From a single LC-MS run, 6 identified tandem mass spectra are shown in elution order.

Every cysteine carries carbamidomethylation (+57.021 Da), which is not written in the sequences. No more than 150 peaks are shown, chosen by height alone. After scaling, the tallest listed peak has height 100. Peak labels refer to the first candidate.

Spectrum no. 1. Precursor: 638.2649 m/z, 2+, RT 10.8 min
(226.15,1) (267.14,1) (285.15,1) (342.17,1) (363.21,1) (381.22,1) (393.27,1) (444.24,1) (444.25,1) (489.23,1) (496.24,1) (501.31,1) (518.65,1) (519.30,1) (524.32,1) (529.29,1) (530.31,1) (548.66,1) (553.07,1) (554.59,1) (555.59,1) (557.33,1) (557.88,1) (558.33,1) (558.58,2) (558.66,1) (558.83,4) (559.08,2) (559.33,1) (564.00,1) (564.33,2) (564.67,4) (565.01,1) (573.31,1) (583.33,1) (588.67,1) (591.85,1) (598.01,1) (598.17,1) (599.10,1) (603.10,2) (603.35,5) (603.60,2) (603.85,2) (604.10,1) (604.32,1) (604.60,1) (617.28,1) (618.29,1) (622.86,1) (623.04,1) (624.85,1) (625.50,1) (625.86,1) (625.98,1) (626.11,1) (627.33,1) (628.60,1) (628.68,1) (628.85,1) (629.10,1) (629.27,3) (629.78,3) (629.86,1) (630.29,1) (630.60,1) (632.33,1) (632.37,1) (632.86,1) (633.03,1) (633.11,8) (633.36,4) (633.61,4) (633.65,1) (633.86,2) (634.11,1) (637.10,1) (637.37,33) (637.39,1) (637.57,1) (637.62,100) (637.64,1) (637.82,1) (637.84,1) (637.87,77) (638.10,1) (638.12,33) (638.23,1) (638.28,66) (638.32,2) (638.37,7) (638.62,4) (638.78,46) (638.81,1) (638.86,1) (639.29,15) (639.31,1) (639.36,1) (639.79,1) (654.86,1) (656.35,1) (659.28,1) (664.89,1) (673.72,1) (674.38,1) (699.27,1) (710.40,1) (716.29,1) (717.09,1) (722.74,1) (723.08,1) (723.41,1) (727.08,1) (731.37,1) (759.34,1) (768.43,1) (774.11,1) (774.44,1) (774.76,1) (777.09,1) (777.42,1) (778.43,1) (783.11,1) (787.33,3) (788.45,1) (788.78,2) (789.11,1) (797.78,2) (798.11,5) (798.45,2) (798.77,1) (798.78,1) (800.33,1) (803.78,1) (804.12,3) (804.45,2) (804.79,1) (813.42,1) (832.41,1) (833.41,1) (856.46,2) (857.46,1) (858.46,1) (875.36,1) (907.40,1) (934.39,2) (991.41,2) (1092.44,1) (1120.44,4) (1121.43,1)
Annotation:
  267.14 y2-H2O
  285.15 y2
  342.17 y3
  489.23 y4
  530.31 b4
  617.28 y6
  629.27 precursor-H2O++
  659.28 b5
  699.27 b6-NH3
  716.29 b6
  787.33 b7
  788.45 b7 iso1
  875.36 y8
  934.39 b8
  991.41 b9
  1120.44 b10
  1121.43 b10 iso1
Ranking: {"REDEEGAFGEH": "fairly confident"}
Mods: none
Protein: Microtubule-associated protein 2 (MAP2, P11137)
Order taken from the database: R1-D3

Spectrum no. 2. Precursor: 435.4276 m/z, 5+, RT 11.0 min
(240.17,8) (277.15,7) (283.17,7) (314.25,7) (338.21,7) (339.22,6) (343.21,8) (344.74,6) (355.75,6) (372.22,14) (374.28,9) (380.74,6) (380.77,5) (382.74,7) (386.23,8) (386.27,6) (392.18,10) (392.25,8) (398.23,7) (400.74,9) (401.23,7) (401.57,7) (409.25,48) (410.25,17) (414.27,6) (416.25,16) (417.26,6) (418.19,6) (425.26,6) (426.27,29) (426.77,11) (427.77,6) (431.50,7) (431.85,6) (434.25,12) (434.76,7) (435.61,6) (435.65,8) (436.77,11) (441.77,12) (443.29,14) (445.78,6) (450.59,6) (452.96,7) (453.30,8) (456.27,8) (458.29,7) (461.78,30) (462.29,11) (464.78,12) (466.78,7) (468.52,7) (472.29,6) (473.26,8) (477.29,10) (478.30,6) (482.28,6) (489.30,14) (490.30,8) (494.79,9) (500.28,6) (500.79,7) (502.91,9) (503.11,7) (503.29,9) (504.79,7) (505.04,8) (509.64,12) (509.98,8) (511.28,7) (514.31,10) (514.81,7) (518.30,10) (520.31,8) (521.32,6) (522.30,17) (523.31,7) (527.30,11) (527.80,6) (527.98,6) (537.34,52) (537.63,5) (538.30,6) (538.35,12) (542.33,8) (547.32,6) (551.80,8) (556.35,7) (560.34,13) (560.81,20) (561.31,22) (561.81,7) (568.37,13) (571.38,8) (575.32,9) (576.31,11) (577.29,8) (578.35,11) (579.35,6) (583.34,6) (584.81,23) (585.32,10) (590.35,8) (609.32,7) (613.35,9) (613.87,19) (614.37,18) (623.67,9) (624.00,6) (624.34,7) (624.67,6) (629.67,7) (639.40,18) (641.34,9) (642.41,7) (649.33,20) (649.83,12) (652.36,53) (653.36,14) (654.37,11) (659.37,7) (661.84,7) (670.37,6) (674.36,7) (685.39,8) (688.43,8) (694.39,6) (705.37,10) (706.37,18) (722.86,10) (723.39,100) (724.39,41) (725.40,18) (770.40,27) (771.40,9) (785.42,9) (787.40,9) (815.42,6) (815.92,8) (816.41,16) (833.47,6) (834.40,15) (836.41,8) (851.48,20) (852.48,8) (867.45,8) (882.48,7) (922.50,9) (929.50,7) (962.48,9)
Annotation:
  338.21 y2
  392.18 y3-NH3
  398.23 b4-H2O
  409.25 y3
  410.25 y3 iso1
  416.25 b4
  417.26 b4 iso1
  461.78 y8++
  503.29 b9++
  527.30 y9++ or b5-NH3
  537.34 y4
  560.81 b10++
  584.81 y10++
  649.33 y11++
  652.36 y5
  653.36 y5 iso1
  705.37 y6-H2O
  706.37 y6-NH3
  722.86 y12++
  723.39 y6
  724.39 y6 iso1
  851.48 y7
  852.48 y7 iso1
  922.50 y8
Ranking: {"SAKEKGKFEDMAKADKARY": "confident"}
Mods: none
Protein: High mobility group protein B1 (HMGB1, P09429)
Order taken from the database: S1-E4, K5-K7, R18-Y19

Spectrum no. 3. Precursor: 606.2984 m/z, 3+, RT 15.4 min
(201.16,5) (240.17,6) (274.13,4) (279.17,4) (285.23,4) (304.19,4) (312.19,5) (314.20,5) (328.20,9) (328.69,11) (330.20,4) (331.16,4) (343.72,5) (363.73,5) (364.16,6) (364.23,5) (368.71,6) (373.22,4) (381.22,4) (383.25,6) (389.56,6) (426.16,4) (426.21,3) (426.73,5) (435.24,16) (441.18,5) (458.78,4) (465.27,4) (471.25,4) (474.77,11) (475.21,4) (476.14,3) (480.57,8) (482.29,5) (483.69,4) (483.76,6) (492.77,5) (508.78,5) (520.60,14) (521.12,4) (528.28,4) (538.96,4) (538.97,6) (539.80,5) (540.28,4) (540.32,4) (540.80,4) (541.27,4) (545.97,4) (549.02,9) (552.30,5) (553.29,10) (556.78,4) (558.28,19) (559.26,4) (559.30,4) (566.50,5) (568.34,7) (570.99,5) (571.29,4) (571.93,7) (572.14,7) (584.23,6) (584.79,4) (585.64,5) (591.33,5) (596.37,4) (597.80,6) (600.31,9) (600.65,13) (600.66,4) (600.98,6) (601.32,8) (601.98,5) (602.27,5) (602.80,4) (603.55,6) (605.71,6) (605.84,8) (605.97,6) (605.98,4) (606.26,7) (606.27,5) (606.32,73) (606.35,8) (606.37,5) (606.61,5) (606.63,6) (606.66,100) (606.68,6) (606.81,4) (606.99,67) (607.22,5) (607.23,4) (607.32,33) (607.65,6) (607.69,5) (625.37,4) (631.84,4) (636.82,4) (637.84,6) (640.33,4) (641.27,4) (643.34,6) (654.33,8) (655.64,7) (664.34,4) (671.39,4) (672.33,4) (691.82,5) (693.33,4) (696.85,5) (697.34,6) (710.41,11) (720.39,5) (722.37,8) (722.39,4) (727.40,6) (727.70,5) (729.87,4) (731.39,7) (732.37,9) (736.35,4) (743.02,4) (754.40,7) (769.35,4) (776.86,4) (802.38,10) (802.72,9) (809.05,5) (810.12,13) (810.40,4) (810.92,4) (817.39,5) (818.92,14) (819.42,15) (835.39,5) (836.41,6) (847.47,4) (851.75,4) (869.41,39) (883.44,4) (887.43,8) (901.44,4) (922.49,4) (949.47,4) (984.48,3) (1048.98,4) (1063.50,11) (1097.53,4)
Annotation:
  381.22 y3
  435.24 b8++
  471.25 b4
  474.77 y8++
  482.29 y4
  558.28 b5
  559.26 b5 iso1
  600.65 precursor-H2O+++
  720.39 y6
  835.39 y7
  869.41 b8
  1063.50 y9
  1097.53 b10
Ranking: {"GERQSPVDIDTHTAKY": "fairly confident"}
Mods: none
Protein: Carbonic anhydrase 2 (CA2, P00918)
Order taken from the database: G1-Q4, P6-V7, T11-H12, A14-Y16

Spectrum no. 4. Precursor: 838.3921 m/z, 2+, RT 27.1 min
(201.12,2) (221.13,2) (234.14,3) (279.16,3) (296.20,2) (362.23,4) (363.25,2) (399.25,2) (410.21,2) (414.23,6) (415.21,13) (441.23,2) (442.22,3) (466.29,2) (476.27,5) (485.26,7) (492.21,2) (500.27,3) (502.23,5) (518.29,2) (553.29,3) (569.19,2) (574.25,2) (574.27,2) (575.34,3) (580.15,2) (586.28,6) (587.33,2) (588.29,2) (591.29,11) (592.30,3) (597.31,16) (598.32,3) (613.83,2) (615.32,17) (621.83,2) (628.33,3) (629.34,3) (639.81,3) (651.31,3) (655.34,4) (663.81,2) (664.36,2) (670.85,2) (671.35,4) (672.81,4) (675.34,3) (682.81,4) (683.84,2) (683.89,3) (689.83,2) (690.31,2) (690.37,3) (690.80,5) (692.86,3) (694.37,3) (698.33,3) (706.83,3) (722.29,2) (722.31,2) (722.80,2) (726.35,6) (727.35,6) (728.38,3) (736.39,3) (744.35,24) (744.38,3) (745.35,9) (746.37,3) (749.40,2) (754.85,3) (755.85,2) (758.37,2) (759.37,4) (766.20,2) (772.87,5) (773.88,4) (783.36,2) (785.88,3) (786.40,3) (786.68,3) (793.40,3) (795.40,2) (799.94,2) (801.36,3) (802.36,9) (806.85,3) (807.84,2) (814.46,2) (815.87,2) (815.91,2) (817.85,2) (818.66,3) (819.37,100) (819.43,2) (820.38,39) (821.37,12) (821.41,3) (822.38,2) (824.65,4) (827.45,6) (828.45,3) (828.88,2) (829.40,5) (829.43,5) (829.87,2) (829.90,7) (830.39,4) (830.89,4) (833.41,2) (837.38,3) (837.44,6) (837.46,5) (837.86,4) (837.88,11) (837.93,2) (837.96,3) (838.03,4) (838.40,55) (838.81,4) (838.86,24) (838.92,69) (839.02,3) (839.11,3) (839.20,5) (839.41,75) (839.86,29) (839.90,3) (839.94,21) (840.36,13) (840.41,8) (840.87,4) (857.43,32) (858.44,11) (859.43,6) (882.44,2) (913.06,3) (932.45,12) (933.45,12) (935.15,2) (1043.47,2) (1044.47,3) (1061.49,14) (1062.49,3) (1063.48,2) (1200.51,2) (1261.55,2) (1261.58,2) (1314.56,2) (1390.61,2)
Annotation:
  234.14 y2
  362.23 y3
  415.21 b4
  476.27 y4
  502.23 b5
  574.27 y5-NH3
  591.29 y5
  592.30 y5 iso1
  597.31 b6-H2O
  598.32 b6-H2O iso1
  615.32 b6
  722.29 y6
  726.35 b7-H2O
  744.35 b7
  802.36 y7-NH3
  819.37 y7
  857.43 b8
  858.44 b8 iso1
  932.45 y8
  1043.47 y9-H2O
  1044.47 y9-NH3
  1061.49 y9
  1062.49 y9 iso1
  1200.51 b11
  1261.55 y11
  1314.56 b12
  1390.61 y12
Ranking: {"GEVESIELPMDNKTN": "confident"}
Mods: none
Protein: Heterogeneous nuclear ribonucleoprotein D0 (HNRNPD, Q14103)
Order taken from the database: G1-V3, T14-N15

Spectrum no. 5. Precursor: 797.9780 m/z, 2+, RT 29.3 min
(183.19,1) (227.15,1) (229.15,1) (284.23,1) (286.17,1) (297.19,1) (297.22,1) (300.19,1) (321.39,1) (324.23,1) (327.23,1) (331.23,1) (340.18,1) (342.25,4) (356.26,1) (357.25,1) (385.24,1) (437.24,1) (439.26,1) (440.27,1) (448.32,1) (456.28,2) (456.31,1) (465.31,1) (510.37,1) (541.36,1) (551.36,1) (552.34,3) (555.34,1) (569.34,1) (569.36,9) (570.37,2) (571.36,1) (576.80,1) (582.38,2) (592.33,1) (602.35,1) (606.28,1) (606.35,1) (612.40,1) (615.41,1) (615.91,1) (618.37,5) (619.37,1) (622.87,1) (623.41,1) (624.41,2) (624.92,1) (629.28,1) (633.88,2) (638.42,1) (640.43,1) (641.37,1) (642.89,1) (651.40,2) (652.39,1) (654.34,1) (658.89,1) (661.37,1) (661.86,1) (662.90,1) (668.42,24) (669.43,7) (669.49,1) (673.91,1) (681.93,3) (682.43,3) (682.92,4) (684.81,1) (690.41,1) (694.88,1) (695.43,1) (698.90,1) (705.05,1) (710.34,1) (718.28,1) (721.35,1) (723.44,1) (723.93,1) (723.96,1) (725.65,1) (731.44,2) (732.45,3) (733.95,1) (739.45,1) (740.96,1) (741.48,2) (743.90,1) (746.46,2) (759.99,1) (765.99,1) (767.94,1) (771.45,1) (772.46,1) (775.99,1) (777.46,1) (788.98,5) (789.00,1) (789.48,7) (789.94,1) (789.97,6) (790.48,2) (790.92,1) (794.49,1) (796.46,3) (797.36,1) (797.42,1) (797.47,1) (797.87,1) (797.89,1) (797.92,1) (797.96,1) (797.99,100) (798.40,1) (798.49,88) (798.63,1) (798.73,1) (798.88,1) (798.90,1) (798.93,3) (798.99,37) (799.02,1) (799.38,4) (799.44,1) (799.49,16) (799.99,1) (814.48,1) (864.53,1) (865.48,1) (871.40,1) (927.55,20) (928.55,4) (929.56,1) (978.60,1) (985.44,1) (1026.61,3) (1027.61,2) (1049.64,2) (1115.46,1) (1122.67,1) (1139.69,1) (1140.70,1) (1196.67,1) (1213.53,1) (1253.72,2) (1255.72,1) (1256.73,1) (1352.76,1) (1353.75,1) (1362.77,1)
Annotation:
  324.23 b3-H2O
  342.25 b3
  439.26 b4-NH3
  456.28 b4
  541.36 a5
  551.36 b5-H2O
  552.34 b5-NH3
  569.36 b5
  570.37 b5 iso1
  618.37 y6
  619.37 y6 iso1
  640.43 a6
  651.40 b6-NH3
  668.42 b6
  669.43 b6 iso1
  681.93 b13++
  731.44 y7
  788.98 precursor-H2O++
  864.53 b8
  927.55 y9
  928.55 y9 iso1
  1026.61 y10
  1027.61 y10 iso1
  1122.67 y11-NH3
  1139.69 y11
  1253.72 y12
  1352.76 y13
  1353.75 y13 iso1
  1362.77 b13
Ranking: {"NKVNIVPVIAKADTL": "confident"}
Mods: none
Protein: Septin-2 (SEPTIN2, Q15019)
Order taken from the database: N1-K2, P7-V8, A10-D13, T14-L15

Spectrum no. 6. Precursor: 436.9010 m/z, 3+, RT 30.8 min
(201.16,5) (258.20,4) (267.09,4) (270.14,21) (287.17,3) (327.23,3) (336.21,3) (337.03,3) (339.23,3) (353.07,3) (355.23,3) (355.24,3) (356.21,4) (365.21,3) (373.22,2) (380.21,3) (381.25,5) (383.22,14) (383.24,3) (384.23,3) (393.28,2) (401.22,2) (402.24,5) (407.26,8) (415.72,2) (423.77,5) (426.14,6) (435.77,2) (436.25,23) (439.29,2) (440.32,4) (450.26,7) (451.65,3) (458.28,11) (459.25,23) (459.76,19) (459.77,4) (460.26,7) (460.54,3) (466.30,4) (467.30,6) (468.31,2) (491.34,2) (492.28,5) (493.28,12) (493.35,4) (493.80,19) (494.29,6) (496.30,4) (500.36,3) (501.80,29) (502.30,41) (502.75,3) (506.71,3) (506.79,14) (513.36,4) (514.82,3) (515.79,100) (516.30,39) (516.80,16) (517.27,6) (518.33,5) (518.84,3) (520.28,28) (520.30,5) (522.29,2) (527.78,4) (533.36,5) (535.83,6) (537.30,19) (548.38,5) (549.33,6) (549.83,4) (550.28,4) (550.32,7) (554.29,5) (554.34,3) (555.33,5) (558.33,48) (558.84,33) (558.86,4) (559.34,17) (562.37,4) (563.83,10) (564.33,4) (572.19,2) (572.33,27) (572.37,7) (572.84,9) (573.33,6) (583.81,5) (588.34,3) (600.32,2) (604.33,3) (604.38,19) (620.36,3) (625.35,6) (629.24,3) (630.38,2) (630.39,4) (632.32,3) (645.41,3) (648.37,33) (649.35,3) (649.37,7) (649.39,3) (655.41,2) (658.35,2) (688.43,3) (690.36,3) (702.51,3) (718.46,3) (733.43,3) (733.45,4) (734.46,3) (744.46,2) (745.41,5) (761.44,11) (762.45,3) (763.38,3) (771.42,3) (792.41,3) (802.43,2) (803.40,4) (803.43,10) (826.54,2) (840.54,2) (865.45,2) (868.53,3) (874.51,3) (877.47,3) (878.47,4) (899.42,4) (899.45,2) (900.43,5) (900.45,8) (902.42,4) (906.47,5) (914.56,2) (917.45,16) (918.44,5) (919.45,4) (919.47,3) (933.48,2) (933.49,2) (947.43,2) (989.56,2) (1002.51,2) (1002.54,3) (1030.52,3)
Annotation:
  258.20 b2
  459.25 b8++
  502.30 b4-H2O
  506.79 b9-H2O++
  515.79 b9++
  520.28 b4
  564.33 y5
  572.33 b10++
  604.38 y10++
  648.37 b5
  649.35 b5 iso1
  745.41 b6
  802.43 b7
  917.45 b8
  918.44 b8 iso1
  1030.52 b9
Ranking: {"TRDFKPGDLIF": "confident"}
Mods: none
Protein: PC4 and SFRS1-interacting protein (PSIP1, O75475)
Order taken from the database: D3-F4

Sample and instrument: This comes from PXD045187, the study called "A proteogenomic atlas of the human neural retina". Sample: Homo sapiens. Retina homogenised, reduced/alkylated, in-solution digestion with trypsin, chymotrypsin or LysC+AspN; Evosep One C18 (30 samples/day), timsTOF Pro 2, positive mode dda-PASEF. Experimental condition: material: neural retina; clinical group: healthy (no visual impairment). The sample was digested using chymotrypsin. For these measurements the instrument was timsTOF Pro 2. Expect fragment mass errors of up to 0.5 m/z.